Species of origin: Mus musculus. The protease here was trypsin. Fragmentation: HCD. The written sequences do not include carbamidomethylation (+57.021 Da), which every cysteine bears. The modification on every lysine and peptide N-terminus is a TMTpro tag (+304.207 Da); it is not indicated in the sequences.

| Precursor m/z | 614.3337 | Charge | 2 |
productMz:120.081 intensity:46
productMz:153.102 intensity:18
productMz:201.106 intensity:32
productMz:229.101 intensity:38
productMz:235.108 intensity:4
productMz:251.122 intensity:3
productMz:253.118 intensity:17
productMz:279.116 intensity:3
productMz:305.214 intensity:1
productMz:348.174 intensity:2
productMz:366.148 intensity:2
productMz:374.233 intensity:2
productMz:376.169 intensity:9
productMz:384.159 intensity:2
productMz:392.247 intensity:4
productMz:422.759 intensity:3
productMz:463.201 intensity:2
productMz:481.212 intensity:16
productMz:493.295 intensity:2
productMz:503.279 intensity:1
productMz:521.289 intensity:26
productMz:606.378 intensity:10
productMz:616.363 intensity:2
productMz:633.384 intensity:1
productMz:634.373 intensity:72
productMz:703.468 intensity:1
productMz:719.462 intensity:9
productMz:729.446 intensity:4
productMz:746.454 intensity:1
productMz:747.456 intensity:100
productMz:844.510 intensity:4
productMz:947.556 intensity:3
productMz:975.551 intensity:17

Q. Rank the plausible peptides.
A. SEIIPMFS - very high

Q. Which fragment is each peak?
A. b4 = 747.456, b3 = 634.373, imm(F) = 120.081, internal PM = 229.101, internal PM-CO = 201.106, b2 = 521.289, b6 = 975.551, y2 = 253.118, y4 = 481.212, a3 = 606.378, internal PMF = 376.169, a4 = 719.462, b4-H2O = 729.446, b5 = 844.510, b1 = 392.247, y2-H2O = 235.108, internal MF = 279.116, internal MF-CO = 251.122, a6 = 947.556, y4-H2O = 463.201, a2 = 493.295, b3-H2O = 616.363, y3 = 384.159, y3-H2O = 366.148, intact tag = 305.214, b2-H2O = 503.279

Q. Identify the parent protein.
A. Serine/threonine-protein phosphatase 2A 65 kDa regulatory subunit A alpha isoform (Ppp2r1a, Q76MZ3), residues 203 to 210.

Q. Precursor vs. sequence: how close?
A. The expected m/z is 614.3344, making the error -1.1 ppm.